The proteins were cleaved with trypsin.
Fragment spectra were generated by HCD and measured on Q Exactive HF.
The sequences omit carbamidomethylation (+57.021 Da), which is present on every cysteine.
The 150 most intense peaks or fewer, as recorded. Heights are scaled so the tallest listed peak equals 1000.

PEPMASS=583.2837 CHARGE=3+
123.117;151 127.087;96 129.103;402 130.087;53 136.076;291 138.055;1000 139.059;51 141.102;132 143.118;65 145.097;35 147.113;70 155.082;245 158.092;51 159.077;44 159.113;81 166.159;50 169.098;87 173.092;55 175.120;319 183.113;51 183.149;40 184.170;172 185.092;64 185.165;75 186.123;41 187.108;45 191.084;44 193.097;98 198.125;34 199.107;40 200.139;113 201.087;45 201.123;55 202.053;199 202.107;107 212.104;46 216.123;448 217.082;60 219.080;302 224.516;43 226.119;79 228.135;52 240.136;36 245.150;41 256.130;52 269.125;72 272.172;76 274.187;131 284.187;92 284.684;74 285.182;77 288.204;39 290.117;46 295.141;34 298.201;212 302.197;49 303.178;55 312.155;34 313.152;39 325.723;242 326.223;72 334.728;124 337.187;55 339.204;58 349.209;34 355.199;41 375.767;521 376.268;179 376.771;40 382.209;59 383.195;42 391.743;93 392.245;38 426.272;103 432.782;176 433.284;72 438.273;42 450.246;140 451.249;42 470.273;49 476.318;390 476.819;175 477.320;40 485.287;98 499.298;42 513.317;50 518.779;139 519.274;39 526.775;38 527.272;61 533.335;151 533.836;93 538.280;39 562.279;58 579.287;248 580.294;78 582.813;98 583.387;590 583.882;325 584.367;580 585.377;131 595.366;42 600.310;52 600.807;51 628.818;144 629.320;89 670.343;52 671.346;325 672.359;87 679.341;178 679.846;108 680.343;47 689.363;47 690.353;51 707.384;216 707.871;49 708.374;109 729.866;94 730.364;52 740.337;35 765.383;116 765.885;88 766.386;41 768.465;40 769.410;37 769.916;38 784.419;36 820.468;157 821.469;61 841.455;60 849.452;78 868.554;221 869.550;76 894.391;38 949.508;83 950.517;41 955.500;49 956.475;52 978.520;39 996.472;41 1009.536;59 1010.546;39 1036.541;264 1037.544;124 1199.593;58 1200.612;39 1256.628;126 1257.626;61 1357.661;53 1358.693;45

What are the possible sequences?
AM[+15.9949]ATTGYSELKEFQR (0.99)

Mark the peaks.
175.120 = y1 | 219.080 = b2 | 136.076 = Imm-Y | 1036.541 = y8 | 579.287 = y4 | 155.082 = b2-CH4SO | 707.384 = y5 | 679.341 = y11++ | 820.468 = y6 | 628.818 = y10++ | 450.246 = y3 | 518.779 = y8++ | 1256.628 = y10 | 1037.544 = y8 13C | 765.383 = y13++ | 679.846 = y11++ 13C | 729.866 = y12++ | 629.320 = y10++ 13C | 765.885 = y13++ 13C | 949.508 = y7 | 226.119 = b3-CH4SO | 580.294 = y4 13C | 821.469 = y6 13C | 1257.626 = y10 13C | 303.178 = y2 | 1357.661 = y11 | 600.310 = y9++ | 730.364 = y12++ 13C | 670.343 = y11-H2O++ | 690.353 = y5-NH3 | 600.807 = y9++ 13C | 158.092 = y1-NH3 | 680.343 = y11++ 13C2 | 290.117 = b3 | 191.084 = a2 | 451.249 = y3 13C | 950.517 = y7 13C | 766.386 = y13++ 13C2

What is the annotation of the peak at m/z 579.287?
Peak m/z 579.287 -> y4: the last 4 residues (EFQR), charge 1+.

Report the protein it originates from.
GuaB3 family IMP dehydrogenase-related protein (OGH68_21810, A0ABY6ID05), residues 348 to 362.